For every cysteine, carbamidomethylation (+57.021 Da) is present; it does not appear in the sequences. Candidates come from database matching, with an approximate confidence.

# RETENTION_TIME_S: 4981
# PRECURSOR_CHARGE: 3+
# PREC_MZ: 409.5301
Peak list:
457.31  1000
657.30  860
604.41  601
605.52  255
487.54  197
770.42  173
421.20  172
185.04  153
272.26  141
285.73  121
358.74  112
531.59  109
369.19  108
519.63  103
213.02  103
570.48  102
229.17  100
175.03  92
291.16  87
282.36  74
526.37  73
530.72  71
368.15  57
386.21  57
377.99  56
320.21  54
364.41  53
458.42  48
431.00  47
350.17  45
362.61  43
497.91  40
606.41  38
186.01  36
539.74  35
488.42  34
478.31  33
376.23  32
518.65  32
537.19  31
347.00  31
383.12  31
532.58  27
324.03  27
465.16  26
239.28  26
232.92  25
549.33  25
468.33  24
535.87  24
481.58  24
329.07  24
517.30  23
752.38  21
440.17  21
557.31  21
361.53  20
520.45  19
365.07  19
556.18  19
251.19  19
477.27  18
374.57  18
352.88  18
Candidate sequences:
1) HWSDMLANPR, 90%
Mods: none | Formula: C53H79N17O15S | Calculated monoisotopic mass: 1225.5662 Da | Cleavages seen: 6 of 9 | Measured neutral mass: 1225.568 Da | Residues whose order the peaks leave open: H1-D4
Peak labels: 175.03 = y1+; 229.17 = y4++; 272.26 = y2+; 285.73 = y5++; 369.19 = y3-NH3+; 421.20 = b7++; 457.31 = y4+; 458.42 = y4+ M+1; 478.31 = b8++; 526.37 = b4+; 570.48 = y5+; 657.30 = b5+; 770.42 = b6+

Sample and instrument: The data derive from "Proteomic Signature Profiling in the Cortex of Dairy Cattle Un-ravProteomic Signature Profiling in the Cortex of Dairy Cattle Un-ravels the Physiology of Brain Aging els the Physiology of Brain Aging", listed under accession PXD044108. The origin of the sample is Bos taurus. Experimental condition: material: brain cortex; health: healthy; treatment: adult (7-12 years). Proteolysis: trypsin. The measurements used LTQ Orbitrap as the mass spectrometer and CID for fragmentation. The fragment scans are low resolution (about ±0.5 m/z).